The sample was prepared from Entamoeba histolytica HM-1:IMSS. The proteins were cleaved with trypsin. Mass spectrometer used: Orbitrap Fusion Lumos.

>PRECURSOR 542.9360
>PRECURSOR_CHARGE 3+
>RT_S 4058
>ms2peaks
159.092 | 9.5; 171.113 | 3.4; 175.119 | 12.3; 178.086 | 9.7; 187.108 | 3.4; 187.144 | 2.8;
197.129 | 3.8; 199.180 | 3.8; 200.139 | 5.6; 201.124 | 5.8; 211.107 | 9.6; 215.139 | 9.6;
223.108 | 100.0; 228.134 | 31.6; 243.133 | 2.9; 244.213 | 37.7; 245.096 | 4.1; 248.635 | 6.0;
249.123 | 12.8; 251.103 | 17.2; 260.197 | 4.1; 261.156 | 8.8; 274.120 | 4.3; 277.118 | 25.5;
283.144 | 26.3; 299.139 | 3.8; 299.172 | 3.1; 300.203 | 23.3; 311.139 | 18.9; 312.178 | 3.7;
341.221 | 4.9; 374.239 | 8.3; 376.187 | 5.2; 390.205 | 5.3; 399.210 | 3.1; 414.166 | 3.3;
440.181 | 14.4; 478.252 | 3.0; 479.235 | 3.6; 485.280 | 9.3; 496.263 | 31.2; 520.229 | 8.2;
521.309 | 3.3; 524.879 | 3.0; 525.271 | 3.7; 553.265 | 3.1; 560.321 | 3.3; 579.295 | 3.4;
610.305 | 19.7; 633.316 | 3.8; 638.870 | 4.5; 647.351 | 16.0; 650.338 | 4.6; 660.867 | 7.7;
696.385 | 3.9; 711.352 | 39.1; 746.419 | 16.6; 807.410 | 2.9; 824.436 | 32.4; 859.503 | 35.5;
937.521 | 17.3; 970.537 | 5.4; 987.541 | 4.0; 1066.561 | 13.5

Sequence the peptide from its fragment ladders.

Precursor m/z 542.9360 at 3+ works out to 1625.786 Da neutral mass.

y ions read from the C-terminal end; the starting point is water plus a proton (19.018):
y1 175.119: +156.101 = R
y2 312.178: +137.059 = H
y3 399.210: +87.032 = S
y4 496.263: +97.053 = P
y5 610.305: +114.042 = N
y6 711.352: +101.047 = T
y7 824.436: +113.084 = L/I
y8 937.521: +113.085 = L/I
y9 1066.561: +129.040 = E
Remaining mass between the last y ion and MH+: 560.23 = a stretch of undetermined residues

Start at 1.007 (a proton) and follow the b series from the N-terminus:
b2 251.103: +250.096 = possibly S + Y
b3 414.166: +163.063 = Y

Given the precursor mass, the b ion at 414.166 and the y ion at 1066.561 break bonds that are 147.07 apart: F

Sequence with mass gaps: <250.096>YFELLTNPSHR. L = Leu or Ile.

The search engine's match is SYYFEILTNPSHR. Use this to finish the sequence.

250.096 = SY (calculated 250.095)
Whole peptide: calculated 1625.784 Da, measured 1625.786.

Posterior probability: 99%
Annotation:
- y_1, 175.119
- y_2, 312.178
- y_3, 399.210
- y_4, 496.263
- y_4^2+, 248.635
- y_5, 610.305
- y_6, 711.352
- y_7, 824.436
- y_8, 937.521
- y_9, 1066.561
- b_2, 251.103
- b_3, 414.166
- y_4-H2O, 478.252
- y_4-NH3, 479.235
- y_7-NH3, 807.410
- y_9-NH3^2+, 525.271
- a_2, 223.108
- internal-LT-CO, 187.144
- internal-LT-H2O, 197.129
- internal-LT, 215.139
- internal-EI, 243.133
- internal-FE-CO, 249.123
- internal-FE, 277.118
- internal-YF-CO, 283.144
- internal-YF, 311.139
- internal-FEI, 390.205
- internal-YFE, 440.181
- internal-YFEI, 553.265
Likely co-fragmented peptide: VQLVSWLNK/2 at m/z 543.82, with b_2 228.134, y_2 261.156, b_3 341.221, y_3 374.239, y_4 560.321, y_5 647.351, y_6 746.419, y_7 859.503